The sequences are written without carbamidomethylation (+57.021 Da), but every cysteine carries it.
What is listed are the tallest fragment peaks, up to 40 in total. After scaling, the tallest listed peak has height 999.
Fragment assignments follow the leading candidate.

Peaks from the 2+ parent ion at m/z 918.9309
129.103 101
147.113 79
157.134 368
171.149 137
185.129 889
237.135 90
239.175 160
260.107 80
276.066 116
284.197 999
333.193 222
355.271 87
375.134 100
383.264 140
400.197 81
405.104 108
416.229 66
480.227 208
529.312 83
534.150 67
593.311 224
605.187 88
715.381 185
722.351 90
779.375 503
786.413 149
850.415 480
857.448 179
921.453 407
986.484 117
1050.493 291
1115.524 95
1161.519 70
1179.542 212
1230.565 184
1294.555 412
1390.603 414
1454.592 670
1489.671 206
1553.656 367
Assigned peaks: 147.113 (y1+ +K); 333.193 (y2+ +W); 480.227 (y3+ +M[Oxidation]); 593.311 (y4+ +L); 722.351 (y5+ +E); 779.375 (y6+ +G); 850.415 (y7+ +A); 921.453 (y8+ +A); 1050.493 (y9+ +E); 1179.542 (y10+ +E); 1294.555 (y11+ +D); 1454.592 (y12+ +C); 1553.656 (y13+ +V); 185.129 (b2+ +AI); 284.197 (b3+ +V); 383.264 (b4+ +V); 129.103 (y1-H2O+); 416.229 (y3-CH4SO+); 529.312 (y4-CH4SO+); 715.381 (y6-CH4SO+); 786.413 (y7-CH4SO+); 857.448 (y8-CH4SO+); 1161.519 (y10-H2O+); 1230.565 (y11-CH4SO+); 1390.603 (y12-CH4SO+); 1489.671 (y13-CH4SO+); 157.134 (a2+); 355.271 (a4+); 260.107 (int. VC); 276.066 (int. CD); 375.134 (int. VCD); 534.150 (int. CDEE)
Hits:
- AIVVCDEEAAGELM[Oxidation]WK | 99%
Mass error: +2.1 ppm
Matched intensity: 91%
Organism: Sordaria macrospora
Precursor neutral mass: 1835.847 Da

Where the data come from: The sample under study is from Sordaria macrospora. Sample details: strain: R19027 (wild type); genotype: wild type; genome: PRJNA391581; material: mycelium; time: 7 days; medium: BMM liquid medium; method: trypsin digestion, pH 8. Proteins were proteolysed with trypsin.